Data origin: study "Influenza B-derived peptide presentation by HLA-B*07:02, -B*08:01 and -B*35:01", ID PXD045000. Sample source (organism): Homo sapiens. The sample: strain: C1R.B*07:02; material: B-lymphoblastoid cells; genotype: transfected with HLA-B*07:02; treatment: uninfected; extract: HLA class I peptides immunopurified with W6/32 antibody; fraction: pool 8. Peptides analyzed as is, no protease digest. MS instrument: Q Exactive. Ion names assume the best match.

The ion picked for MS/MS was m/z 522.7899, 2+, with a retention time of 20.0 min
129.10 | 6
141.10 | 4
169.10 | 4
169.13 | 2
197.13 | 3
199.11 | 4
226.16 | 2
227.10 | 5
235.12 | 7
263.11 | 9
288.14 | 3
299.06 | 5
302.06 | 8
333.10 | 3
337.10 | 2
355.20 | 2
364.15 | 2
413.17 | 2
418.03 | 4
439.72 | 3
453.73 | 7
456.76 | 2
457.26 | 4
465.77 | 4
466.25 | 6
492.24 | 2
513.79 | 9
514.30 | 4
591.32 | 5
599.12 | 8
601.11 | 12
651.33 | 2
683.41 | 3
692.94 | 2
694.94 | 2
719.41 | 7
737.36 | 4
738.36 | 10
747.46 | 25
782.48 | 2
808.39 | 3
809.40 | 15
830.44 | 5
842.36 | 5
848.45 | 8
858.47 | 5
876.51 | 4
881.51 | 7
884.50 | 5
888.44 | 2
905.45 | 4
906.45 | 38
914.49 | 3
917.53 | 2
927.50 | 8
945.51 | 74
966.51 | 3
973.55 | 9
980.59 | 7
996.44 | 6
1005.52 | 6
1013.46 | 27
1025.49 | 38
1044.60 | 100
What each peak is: 169.13 (a2), 197.13 (b2), 199.11 (y2-CH4SO), 263.11 (y2), 355.20 (internal-PEK), 364.15 (y3), 492.24 (y4), 513.79 (p-H2O(2+)), 591.32 (y5), 683.41 (internal-PEKVKT), 719.41 (y6), 782.48 (b7), 830.44 (y7-H2O), 848.45 (y7), 881.51 (y8-CH4SO), 927.50 (y8-H2O), 945.51 (y8)
Best match: VPEKVKTPM[+15.9949]
P(correct): 0.98
Other contenders: none
Molecular formula: C46H81N11O14S
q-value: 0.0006
Taxon: Homo sapiens
Order not shown by the fragments: P8-M9